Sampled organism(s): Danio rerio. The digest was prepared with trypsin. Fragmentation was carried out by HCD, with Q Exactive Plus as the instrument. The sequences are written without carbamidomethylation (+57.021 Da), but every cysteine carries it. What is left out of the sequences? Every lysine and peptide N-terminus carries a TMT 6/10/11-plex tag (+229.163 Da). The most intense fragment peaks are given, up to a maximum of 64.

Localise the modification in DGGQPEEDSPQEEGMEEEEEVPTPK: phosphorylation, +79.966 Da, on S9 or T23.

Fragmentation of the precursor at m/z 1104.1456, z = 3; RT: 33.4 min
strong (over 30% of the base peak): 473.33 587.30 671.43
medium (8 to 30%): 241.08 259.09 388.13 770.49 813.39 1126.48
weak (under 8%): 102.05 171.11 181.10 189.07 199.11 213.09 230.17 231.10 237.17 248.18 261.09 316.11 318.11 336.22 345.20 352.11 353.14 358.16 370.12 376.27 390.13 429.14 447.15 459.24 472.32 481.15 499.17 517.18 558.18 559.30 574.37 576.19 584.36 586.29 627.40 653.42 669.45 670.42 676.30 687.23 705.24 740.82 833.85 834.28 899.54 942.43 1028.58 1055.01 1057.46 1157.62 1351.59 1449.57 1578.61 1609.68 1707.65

The modification is assigned to S9: DGGQPEEDS[+79.9663]PQEEGMEEEEEVPTPK. Judged by y3 at 574.37, y4 at 671.43 and y5 at 770.49, the fit is to S9 and not to T23.

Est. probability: 99%
Annotated peaks: 671.43 y4, 473.33 y2, 587.30 b4, 259.09 int EE, 241.08 int EE-H2O, 1126.48 b9-H3PO4, 770.49 y5, 388.13 int EEE, 813.39 b6, 230.17 cleaved tag, 942.43 b7, 1057.46 b8, 559.30 a4, 370.12 int EEE-H2O, 376.27 y1, 653.42 y4-H2O, 574.37 y3, 199.11 int PT, 899.54 y6, 345.20 b1, 459.24 b3, 171.11 int PT-CO, 102.05 imm. E, 1028.58 y7, 517.18 int EEEE, 237.17 y2++, 447.15 int EEGM, 336.22 y4++, 1578.61 b12, 318.11 int EGM, 1351.59 b11-H3PO4, 261.09 int ME, 316.11 int EEG, 1157.62 y8, 1609.68 b13-H3PO4, 1707.65 b13, 231.10 int EE-CO, 358.16 int EEV, 189.07 int GM, 390.13 int MEE, 1449.57 b11, 181.10 int PT-H2O